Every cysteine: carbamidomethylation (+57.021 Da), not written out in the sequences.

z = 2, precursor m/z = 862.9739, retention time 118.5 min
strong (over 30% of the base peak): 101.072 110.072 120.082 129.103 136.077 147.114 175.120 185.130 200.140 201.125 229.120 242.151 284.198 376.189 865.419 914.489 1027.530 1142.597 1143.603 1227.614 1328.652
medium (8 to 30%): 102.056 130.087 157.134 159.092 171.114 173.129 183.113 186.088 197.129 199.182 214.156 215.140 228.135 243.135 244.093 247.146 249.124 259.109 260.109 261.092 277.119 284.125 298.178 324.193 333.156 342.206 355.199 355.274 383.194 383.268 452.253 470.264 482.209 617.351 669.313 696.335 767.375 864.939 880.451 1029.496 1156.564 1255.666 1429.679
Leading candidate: EVIQILDPEEEIAVK - 99%
Modified residues: none
Chemical formula: C77H129N17O27
Calculated monoisotopic mass: 1723.9244 Da
Precursor error: +5.1 ppm
Explained intensity: 30%
Bonds covered: 6 of 14
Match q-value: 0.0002
Protein match: Scaffold protein Nfu/NifU N-terminal domain-containing protein (CAALFM_C200600CA, A0A1D8PG46)
Residues: 200-214
Taxon: Candida albicans
Order not fixed by the main ion series: E1-V2, L6-D7, P8-V14
Peak assignments:
- 229.120: b2
- 284.198: int(IAV)
- 129.103: y1-H2O
- 914.489: y8
- 201.125: a2
- 101.072: Q immonium
- 147.114: y1
- 1143.603: y10+i
- 1142.597: y10
- 130.087: y1-NH3
- 342.206: b3
- 470.264: b4
- 102.056: a1
- 452.253: b4-H2O
- 324.193: b3-H2O
- 669.313: int(PEEEIA)

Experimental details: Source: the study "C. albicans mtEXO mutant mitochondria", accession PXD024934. The sample was obtained from Candida albicans. Experimental condition: material: isolated mitochondria; extract: FASP trypsin digest. Proteins were subjected to digestion with trypsin. Tandem mass spectra were obtained on LTQ Orbitrap Elite by means of HCD fragmentation.